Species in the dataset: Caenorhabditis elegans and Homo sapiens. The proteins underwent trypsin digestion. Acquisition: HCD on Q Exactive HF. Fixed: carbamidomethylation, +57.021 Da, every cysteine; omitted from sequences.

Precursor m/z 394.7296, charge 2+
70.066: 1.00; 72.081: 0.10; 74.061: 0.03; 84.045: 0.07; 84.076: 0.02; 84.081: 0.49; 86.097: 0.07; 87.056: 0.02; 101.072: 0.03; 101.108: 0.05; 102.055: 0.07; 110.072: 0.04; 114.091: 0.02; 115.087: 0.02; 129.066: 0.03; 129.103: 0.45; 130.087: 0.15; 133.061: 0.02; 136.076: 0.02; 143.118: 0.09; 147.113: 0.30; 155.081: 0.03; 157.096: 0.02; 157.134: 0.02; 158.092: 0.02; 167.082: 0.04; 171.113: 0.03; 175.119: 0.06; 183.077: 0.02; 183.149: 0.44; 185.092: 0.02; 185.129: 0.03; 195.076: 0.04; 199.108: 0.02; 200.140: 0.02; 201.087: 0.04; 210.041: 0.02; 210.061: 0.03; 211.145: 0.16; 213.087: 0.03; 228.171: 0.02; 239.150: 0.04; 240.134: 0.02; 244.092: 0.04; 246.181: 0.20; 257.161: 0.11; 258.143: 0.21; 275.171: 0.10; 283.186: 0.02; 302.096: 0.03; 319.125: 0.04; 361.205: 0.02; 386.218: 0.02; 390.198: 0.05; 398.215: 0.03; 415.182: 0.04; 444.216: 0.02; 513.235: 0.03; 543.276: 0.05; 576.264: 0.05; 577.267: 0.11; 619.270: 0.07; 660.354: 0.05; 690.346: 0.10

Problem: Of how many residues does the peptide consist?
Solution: 7 amino acid residues.

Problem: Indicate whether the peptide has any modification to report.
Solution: No reportable modification.

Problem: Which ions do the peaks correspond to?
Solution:
y(1) +K 147.11
y(2) +V 246.18
y(3) +D 361.21
y(6) +AEV 660.35
b(2) +KA 200.14
b(5) +EVD 543.28
y(1)-H2O 129.10
y(1)-NH3 130.09
y(2)-H2O 228.17
a(1) 101.11
precursor-NH3^2+ 386.22
immonium V 72.08
immonium E-H2O 84.05
immonium K-NH3 84.08
immonium E 102.06

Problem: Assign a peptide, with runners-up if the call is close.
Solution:
- KAEVDVK (fairly high)

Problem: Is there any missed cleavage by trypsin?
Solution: 1, C-terminal to K1.

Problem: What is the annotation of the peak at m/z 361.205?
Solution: m/z 361.205: y(3), the last 3 residues (DVK), charge 1+.

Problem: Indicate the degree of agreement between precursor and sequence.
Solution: Taking 394.7293 as the calculated m/z, the error equals +0.9 ppm.

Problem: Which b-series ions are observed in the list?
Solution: b2 and b5.